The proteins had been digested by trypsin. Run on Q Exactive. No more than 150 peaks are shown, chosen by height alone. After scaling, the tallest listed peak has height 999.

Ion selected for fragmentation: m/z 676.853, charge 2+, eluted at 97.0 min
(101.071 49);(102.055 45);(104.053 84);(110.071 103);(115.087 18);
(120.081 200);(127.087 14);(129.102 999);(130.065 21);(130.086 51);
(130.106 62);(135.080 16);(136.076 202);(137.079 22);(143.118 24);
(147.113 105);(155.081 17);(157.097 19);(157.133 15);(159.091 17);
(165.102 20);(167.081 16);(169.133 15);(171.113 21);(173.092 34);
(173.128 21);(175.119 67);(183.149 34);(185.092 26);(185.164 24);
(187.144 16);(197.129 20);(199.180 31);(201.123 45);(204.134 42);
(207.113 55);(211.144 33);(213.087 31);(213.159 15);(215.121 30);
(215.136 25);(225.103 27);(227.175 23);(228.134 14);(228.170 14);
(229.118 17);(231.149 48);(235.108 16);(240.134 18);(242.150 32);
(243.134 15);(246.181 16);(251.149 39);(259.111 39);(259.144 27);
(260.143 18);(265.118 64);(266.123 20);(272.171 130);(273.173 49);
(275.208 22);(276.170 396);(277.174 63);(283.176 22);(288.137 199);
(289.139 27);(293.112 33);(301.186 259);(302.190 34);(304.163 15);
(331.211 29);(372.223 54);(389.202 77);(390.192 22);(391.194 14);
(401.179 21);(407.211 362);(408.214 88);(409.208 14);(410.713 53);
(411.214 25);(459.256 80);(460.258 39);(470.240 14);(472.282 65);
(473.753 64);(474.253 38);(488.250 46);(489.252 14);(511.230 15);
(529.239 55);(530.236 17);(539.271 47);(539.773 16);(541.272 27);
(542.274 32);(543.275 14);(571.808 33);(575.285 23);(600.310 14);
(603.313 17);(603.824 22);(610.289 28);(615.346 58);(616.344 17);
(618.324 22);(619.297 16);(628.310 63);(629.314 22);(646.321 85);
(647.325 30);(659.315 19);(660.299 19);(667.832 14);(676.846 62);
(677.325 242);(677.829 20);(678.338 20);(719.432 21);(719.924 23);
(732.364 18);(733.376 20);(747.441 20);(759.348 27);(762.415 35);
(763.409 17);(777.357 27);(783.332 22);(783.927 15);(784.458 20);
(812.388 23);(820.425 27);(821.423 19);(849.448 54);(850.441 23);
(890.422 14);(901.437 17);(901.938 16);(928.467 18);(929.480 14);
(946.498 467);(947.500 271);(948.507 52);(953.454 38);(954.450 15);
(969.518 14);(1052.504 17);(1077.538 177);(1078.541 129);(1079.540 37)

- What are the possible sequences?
  FKMPSFGVSAPGK
Confidence: 99%

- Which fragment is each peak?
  [(104.05, "M immonium"), (120.08, "F immonium"), (127.09, "PG-CO internal"), (129.10, "y1-H2O"), (130.09, "y1-NH3"), (130.11, "y1-H2O iso1"), (147.11, "y1"), (155.08, "PG internal"), (157.10, "GV internal"), (167.08, "PS-H2O internal"), (185.09, "PS internal"), (204.13, "y2"), (207.11, "SF-CO internal"), (235.11, "SF internal"), (259.14, "b2-NH3"), (260.14, "KM internal"), (276.17, "b2"), (277.17, "b2 iso1"), (283.18, "y3-H2O"), (301.19, "y3"), (302.19, "y3 iso1"), (304.16, "FGV internal"), (372.22, "y4"), (389.20, "b3-H2O"), (391.19, "SFGV internal"), (407.21, "b3"), (408.21, "b3 iso1"), (459.26, "y5"), (460.26, "y5 iso1"), (473.75, "y10++"), (474.25, "y10++ iso1"), (488.25, "PSFGV internal"), (489.25, "PSFGV internal iso1"), (539.27, "y11++"), (539.77, "y11++ iso1"), (575.29, "b11++"), (615.35, "y7"), (616.34, "y7 iso1"), (762.42, "y8"), (849.45, "y9"), (946.50, "y10"), (947.50, "y10 iso1"), (948.51, "y10 iso2"), (1077.54, "y11"), (1078.54, "y11 iso1"), (1079.54, "y11 iso2")]

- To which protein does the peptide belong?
  Protein AHNAK2 (AHNAK2, Q8IVF2, Homo sapiens), residues 838 to 850 (not unique: other genes encoding it, 1).

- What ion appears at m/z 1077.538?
  m/z 1077.538 is identified as y11, representing the last 11 residues (MPSFGVSAPGK), charge 1+.

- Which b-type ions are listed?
  b2, b3 and b11.

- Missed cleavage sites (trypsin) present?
  No cut occurred after K2, so the count is 1.